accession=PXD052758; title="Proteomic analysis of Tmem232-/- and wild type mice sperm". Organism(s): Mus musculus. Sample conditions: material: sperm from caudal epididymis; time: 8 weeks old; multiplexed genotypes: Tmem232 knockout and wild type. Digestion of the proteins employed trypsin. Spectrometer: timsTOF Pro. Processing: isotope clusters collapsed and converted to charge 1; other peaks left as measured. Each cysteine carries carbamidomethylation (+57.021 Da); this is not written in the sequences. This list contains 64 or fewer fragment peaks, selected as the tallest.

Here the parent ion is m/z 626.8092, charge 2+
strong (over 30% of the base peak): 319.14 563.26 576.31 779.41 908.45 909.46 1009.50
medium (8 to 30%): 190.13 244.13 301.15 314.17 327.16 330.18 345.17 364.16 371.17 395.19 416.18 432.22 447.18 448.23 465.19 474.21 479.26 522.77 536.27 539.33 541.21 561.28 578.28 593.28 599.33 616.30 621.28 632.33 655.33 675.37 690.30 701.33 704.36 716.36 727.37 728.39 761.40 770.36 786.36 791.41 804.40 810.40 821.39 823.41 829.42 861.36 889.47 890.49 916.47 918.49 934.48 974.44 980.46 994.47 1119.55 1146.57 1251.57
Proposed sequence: DKTEFSIIHY (almost certain)
Chemical formula: C58H85N13O18; Theoretical neutral mass: 1251.6136 Da; Mass error: -7.7 ppm; Backbone bonds with an ion: 7 of 9; Protein's organism: Mus musculus; Neutral mass: 1251.604 Da
Ion assignments:
319.14: y2
432.22: y3
632.33: y5
779.41: y6
908.45: y7
1009.50: y8
244.13: b2
345.17: b3
474.21: b4
621.28: b5
821.39: b7
934.48: b8
536.27: b9++
761.40: y6-H2O
327.16: b3-H2O
690.30: b6-H2O
916.47: b8-H2O
593.28: a5
465.19: int TEFS